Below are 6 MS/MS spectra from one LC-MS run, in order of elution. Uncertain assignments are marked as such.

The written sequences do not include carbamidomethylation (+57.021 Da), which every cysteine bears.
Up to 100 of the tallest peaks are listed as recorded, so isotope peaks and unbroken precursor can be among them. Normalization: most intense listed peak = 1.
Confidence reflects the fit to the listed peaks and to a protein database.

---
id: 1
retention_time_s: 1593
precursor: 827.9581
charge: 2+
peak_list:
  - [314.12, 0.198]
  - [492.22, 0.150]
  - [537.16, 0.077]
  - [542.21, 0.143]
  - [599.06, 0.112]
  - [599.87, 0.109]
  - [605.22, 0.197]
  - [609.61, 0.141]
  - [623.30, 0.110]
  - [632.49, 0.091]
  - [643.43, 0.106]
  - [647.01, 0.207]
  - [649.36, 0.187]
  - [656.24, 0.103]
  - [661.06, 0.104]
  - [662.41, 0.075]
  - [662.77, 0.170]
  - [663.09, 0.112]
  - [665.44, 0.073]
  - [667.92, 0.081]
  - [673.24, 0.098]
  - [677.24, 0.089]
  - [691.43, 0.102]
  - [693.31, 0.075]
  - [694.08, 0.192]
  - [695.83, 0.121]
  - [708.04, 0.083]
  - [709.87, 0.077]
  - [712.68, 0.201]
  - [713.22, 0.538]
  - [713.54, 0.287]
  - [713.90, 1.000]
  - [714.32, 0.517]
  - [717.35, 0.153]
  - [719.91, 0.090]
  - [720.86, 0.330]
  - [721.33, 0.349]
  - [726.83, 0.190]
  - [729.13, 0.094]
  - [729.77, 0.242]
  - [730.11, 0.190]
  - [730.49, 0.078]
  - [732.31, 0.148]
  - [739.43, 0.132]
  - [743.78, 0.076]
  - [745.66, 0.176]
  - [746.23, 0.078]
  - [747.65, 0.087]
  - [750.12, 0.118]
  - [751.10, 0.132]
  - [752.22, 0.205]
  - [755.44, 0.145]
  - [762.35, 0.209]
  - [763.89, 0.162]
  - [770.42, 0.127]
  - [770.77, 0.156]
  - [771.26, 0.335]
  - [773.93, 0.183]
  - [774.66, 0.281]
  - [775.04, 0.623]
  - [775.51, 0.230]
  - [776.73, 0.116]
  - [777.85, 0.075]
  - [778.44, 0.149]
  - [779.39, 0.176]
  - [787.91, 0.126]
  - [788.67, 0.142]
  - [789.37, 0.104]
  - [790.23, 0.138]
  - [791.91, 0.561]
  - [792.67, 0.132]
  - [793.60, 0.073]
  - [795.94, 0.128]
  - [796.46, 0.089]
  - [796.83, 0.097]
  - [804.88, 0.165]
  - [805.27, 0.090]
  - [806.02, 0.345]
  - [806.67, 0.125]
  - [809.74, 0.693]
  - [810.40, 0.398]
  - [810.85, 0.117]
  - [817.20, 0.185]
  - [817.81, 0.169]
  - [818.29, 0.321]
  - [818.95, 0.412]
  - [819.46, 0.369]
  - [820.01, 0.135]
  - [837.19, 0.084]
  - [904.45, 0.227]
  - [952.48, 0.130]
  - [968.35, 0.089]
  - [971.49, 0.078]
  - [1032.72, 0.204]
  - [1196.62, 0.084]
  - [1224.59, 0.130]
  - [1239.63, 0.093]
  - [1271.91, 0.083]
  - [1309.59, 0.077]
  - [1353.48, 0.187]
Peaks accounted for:
904.45  y10
1032.72  y11
662.41  y13^2
623.30  b5
952.48  b9
314.12  b3-H2O
605.22  b5-H2O
818.95  p-H2O^2
Ranking:
1. TTEKYKGGSSTLVVGK, 0.90
Molecular formula: C72H123N19O25
Monoisotopic mass: 1653.8938 Da
Explained intensity: 8%
Precursor neutral mass: 1653.902 Da

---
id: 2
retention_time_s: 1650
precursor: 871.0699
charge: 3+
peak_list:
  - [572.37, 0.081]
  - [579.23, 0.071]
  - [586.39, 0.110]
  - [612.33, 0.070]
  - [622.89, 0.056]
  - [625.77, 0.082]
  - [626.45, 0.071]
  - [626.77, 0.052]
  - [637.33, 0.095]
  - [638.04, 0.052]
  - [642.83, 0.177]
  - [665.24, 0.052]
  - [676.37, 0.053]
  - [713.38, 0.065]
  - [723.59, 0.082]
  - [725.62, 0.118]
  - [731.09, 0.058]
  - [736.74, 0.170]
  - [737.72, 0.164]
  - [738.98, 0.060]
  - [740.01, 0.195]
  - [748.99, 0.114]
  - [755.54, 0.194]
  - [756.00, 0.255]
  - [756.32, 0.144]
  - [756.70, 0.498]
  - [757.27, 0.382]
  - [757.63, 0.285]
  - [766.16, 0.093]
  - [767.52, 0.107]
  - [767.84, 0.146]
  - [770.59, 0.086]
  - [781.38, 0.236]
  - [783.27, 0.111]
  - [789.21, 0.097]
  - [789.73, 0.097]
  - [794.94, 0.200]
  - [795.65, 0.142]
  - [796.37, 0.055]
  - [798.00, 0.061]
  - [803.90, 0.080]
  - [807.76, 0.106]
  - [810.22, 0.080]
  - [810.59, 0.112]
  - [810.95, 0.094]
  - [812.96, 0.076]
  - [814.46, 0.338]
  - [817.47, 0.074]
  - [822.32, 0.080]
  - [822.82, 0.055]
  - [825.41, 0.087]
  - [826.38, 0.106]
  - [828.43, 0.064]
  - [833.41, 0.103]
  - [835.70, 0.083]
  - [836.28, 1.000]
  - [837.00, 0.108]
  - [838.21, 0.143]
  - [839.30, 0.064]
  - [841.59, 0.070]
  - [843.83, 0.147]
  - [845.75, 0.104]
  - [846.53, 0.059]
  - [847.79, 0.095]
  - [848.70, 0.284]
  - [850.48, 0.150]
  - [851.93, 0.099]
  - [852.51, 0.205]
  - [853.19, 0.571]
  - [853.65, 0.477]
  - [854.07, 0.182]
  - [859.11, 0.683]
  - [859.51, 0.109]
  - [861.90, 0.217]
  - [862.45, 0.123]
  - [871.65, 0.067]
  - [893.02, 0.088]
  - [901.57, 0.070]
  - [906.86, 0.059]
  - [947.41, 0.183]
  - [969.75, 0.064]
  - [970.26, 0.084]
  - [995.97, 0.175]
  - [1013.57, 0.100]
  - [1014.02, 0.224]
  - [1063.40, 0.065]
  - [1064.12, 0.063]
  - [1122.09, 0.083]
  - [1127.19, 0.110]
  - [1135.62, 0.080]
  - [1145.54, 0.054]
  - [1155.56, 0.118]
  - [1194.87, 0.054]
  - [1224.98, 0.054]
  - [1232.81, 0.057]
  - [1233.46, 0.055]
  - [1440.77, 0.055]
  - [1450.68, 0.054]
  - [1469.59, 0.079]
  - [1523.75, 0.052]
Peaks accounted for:
572.37  y11^2
843.83  y16^2
901.57  y17^2
970.26  y18^2
757.27  y22^3
810.22  b8
906.86  b17^2
781.38  y8-H2O
1450.68  b14-H2O
586.39  y6 or b6
1013.57  y19^2 or b19^2
Ranking:
1. EVNGSVSHDEIGDESKEVNGGSTHK, 0.90
Molecular formula: C105H167N33O45
Monoisotopic mass: 2610.1794 Da
Explained intensity: 10%
Precursor neutral mass: 2610.188 Da

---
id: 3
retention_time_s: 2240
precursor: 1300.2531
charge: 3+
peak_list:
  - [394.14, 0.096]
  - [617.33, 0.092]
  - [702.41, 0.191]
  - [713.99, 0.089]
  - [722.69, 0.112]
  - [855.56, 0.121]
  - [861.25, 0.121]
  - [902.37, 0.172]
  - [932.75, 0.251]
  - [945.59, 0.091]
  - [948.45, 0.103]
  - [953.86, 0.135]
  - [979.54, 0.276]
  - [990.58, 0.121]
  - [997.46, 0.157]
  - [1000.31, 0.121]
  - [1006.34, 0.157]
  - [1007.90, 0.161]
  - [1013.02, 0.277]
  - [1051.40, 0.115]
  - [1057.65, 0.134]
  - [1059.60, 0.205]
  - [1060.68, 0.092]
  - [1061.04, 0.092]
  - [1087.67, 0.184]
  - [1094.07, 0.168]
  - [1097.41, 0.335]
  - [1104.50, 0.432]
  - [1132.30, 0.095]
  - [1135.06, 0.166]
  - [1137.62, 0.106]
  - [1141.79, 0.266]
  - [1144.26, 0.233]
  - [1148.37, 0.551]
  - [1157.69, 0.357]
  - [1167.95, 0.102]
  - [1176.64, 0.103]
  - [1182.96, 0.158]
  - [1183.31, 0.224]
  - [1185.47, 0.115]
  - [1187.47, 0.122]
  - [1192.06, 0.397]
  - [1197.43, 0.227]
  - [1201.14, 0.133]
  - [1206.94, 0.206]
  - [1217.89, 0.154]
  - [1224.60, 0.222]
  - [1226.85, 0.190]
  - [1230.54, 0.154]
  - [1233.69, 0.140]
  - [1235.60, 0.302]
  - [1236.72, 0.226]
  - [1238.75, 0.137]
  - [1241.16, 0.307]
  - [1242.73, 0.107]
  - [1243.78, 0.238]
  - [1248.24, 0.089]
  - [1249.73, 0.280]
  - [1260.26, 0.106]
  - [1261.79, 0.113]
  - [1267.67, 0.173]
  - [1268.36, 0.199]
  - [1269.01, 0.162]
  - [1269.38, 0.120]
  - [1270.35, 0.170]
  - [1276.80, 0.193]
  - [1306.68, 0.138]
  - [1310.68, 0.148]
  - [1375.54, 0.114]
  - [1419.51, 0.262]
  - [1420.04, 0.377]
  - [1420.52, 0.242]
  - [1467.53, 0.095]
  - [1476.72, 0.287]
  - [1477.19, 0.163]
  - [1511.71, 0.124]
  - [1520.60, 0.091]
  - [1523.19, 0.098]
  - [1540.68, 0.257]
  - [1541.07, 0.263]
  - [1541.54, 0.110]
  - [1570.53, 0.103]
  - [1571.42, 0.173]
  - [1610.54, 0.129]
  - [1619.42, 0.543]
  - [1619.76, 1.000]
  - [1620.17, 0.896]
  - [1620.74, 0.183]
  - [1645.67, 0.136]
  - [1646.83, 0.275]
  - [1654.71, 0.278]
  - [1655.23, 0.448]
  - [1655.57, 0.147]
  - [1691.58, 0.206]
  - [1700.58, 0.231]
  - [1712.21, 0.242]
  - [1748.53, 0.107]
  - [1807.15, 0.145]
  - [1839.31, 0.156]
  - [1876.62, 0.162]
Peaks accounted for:
1148.37  y11
1235.60  y12
1306.68  y13
1476.72  y29^2
1619.42  y32^2
1655.23  y33^2
1712.21  y34^2
1141.79  b23^2
1420.04  b29^2
1541.07  b31^2
1748.53  b36^2
1230.54  b13-H2O
1236.72  y12 13C
Ranking:
1. VSTTSDAPTSDSVDTSIDKSTEGSSHASSEISGSSPQEK, 0.99
Molecular formula: C155H252N44O73
Monoisotopic mass: 3897.7359 Da
Explained intensity: 19%
Precursor neutral mass: 3897.737 Da

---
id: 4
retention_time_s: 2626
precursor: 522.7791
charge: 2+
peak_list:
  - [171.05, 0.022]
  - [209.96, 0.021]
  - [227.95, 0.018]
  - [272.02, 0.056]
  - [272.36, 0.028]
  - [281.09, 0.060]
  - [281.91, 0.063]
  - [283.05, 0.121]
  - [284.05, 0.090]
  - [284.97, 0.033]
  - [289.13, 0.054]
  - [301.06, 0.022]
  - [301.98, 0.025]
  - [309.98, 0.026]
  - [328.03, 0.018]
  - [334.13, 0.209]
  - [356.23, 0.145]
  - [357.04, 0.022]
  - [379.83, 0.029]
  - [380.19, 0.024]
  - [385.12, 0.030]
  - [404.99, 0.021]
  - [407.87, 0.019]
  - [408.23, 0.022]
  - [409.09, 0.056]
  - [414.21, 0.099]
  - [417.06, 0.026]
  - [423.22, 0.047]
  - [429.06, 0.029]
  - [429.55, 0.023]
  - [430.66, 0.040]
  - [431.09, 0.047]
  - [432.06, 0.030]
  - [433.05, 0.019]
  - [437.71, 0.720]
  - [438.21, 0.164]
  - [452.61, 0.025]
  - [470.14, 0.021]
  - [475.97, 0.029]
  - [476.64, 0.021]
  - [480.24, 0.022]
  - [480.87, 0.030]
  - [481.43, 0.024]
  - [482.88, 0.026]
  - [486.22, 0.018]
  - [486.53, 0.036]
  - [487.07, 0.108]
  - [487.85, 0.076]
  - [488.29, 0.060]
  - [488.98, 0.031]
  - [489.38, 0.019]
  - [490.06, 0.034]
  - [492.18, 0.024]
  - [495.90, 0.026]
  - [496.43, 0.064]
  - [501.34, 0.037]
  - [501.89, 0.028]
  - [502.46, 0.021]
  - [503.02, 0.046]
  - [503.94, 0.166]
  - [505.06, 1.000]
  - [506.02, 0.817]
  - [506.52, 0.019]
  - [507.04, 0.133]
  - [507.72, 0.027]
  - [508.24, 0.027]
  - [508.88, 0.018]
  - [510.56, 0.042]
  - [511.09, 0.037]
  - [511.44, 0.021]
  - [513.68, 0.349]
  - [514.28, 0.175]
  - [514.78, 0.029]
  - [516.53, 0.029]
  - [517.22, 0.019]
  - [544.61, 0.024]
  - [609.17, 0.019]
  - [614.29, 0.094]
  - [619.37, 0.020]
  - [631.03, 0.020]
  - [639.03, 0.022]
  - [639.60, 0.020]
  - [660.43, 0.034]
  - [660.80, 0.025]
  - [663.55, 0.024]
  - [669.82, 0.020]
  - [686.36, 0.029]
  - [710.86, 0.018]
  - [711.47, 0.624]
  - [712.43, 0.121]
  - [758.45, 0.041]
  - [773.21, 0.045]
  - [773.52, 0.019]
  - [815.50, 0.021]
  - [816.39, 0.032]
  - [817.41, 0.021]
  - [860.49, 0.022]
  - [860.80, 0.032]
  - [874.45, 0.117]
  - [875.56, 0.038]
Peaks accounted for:
614.29  y5
711.47  y6
356.23  y6^2
874.45  y7
437.71  y7^2
171.05  b2
334.13  b3
414.21  b4-NH3
513.68  p-H2O^2
712.43  y6 13C
875.56  y7 13C
Ranking:
1. GIYPNDLPR, 0.98
Molecular formula: C47H73N13O14
Monoisotopic mass: 1043.5400 Da
Explained intensity: 33%
Precursor neutral mass: 1043.544 Da

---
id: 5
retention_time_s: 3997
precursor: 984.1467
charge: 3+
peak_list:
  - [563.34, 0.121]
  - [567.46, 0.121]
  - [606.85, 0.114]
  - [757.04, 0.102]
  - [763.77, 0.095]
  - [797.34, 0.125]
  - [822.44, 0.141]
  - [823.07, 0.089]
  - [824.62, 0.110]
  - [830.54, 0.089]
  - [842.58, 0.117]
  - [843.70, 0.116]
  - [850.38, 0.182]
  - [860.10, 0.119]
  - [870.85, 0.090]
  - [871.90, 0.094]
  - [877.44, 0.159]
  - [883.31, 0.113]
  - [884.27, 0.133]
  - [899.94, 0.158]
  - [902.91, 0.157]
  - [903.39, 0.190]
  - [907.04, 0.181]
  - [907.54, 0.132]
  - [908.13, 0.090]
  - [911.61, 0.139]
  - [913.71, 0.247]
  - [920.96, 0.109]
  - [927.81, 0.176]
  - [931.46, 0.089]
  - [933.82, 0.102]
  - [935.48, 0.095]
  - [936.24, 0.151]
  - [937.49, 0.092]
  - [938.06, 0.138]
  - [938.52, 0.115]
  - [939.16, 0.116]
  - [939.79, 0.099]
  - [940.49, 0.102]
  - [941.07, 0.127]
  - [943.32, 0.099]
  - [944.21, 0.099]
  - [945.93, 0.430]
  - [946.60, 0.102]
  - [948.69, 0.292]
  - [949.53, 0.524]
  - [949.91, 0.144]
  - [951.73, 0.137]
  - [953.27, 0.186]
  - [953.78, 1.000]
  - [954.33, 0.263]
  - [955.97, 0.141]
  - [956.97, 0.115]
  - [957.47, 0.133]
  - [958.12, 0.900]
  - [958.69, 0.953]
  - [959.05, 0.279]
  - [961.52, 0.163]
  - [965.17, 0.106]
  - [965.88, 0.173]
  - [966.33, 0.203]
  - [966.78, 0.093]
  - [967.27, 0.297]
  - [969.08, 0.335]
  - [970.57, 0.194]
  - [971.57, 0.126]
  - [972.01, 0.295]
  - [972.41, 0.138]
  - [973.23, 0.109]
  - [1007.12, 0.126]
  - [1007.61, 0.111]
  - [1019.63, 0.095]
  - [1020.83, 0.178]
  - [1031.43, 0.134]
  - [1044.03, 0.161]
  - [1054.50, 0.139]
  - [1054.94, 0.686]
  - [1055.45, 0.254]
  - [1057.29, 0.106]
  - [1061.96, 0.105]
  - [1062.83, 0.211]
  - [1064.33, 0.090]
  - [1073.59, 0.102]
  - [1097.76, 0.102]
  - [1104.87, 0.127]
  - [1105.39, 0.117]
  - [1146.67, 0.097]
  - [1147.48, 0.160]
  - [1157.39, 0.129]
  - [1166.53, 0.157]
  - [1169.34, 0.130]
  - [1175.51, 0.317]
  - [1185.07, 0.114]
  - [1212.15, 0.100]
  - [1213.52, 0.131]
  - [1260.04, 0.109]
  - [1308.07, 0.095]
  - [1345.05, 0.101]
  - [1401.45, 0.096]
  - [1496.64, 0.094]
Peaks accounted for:
563.34  y4
822.44  y7
797.34  y15^2
902.91  y17^2
946.60  y18^2
1054.94  y20^2
1175.51  y23^2
842.58  b9
1146.67  b12
1007.61  b21^2
Ranking:
1. FALVGIGAIGCSPNALAQGSEDGTTCVER, 0.65
2. FALVGIGAIGCSPNALAQGSQDGTTCVER isolated at M+1, 0.20
Precursor neutral mass: 2949.418 Da

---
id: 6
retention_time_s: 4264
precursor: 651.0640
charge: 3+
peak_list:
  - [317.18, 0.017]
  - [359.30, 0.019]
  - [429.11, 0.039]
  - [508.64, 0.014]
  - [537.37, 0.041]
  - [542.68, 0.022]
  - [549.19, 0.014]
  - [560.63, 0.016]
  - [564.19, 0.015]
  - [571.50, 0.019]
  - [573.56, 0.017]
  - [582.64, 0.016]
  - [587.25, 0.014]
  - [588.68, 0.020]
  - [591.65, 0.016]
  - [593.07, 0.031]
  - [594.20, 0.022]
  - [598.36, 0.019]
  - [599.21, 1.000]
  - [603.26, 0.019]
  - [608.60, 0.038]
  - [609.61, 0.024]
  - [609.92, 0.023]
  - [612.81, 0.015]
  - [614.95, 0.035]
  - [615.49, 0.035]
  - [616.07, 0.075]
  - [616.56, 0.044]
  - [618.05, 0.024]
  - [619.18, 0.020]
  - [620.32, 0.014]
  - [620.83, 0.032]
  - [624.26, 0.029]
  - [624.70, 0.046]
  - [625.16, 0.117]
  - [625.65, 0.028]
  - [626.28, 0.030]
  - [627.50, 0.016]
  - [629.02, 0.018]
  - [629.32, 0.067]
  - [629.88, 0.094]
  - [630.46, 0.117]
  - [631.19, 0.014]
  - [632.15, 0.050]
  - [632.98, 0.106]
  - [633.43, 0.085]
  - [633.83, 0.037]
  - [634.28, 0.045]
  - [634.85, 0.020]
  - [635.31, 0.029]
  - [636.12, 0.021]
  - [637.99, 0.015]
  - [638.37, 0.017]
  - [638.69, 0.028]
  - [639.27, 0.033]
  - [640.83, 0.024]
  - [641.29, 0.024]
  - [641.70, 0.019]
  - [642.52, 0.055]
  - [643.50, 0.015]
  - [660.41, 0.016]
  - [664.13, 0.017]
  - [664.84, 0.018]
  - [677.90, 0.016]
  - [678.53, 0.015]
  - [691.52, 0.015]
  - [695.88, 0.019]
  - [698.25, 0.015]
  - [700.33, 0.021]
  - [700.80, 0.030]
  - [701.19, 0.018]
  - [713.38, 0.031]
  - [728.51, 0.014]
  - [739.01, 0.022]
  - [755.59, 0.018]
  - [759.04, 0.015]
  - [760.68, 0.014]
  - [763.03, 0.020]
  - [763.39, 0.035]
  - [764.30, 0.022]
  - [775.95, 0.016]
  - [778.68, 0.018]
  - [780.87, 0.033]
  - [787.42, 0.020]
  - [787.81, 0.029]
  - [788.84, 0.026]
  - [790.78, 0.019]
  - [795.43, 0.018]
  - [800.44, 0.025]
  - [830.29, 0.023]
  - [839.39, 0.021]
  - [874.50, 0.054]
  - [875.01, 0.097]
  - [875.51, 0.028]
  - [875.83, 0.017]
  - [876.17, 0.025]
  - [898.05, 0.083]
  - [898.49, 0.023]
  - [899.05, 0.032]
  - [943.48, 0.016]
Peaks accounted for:
633.43  y5
874.50  y7
629.88  y11^2
898.05  y17^2
599.21  y17^3
537.37  b6
Ranking:
1. GVPAVIGVLGTIKLPYPTR, 0.90
Molecular formula: C92H155N23O23
Monoisotopic mass: 1950.1666 Da
Explained intensity: 34%
Precursor neutral mass: 1950.170 Da

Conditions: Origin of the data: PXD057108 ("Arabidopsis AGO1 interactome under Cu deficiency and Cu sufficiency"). Sample source (organism): Arabidopsis thaliana. Seedlings grown 12 days on Cu-sufficient or Cu-deficient plates; TST-AGO1 complexes purified on Strep-Tactin XT; short SDS-PAGE, in-gel trypsin digestion, C18 desalting; nanoLC C18 60 min gradient, Orbitrap Fusion positive DDA Top50 with CID ion-trap MS/MS. Conditions of this sample: strain: Col-0; material: seedlings; time: 12 days growth; extract: Strep-Tactin affinity purification of TST-AGO1 complexes. The sample was digested using trypsin. Fragment spectra were generated by CID and measured on Orbitrap Fusion. Fragment m/z values are accurate only to about 0.5.